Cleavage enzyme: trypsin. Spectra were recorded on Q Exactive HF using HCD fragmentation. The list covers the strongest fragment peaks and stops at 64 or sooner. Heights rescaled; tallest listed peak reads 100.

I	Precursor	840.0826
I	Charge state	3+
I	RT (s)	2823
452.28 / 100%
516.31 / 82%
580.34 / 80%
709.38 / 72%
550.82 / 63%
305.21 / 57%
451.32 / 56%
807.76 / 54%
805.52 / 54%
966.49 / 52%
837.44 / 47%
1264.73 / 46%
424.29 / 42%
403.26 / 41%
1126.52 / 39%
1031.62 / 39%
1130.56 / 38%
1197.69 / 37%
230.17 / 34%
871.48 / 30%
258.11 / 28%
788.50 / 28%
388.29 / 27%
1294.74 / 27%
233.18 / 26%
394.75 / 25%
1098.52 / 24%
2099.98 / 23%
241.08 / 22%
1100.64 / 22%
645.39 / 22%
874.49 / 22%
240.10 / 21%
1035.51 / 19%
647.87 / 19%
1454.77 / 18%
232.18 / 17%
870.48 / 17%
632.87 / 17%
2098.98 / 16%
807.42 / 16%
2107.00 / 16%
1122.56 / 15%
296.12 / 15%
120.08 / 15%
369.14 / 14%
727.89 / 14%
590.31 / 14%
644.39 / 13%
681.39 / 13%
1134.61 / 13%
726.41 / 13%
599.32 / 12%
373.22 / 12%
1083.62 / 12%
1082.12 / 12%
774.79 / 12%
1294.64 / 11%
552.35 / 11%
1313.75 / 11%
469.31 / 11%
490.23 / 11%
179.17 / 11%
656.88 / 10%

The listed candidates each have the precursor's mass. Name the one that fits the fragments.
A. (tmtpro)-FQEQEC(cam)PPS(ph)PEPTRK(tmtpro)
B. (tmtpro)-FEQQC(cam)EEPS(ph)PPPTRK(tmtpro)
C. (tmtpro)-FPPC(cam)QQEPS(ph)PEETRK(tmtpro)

Candidate A, (tmtpro)-FQEQEC(cam)PPS(ph)PEPTRK(tmtpro).

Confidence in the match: 99%
Labelled peaks:
120.08 → F immonium
240.10 → int(QE-H2O)
258.11 → int(QE)
305.21 → cleaved tag
394.75 → y4-NH3 2+
403.26 → y4 2+
424.29 → a1
451.32 → y1
452.28 → b1
516.31 → y6 2+
550.82 → y7-H3PO4 2+
552.35 → a2
580.34 → b2
647.87 → y9-H3PO4 2+
681.39 → a3
709.38 → b3
727.89 → y10-H3PO4 2+
788.50 → y4-NH3
805.52 → y4
807.42 → p-H3PO4 3+
837.44 → b4
966.49 → b5
1031.62 → y6
1098.52 → a6
1100.64 → y7-H3PO4
1126.52 → b6
1197.69 → y8-H3PO4
1294.74 → y9-H3PO4
1454.77 → y10-H3PO4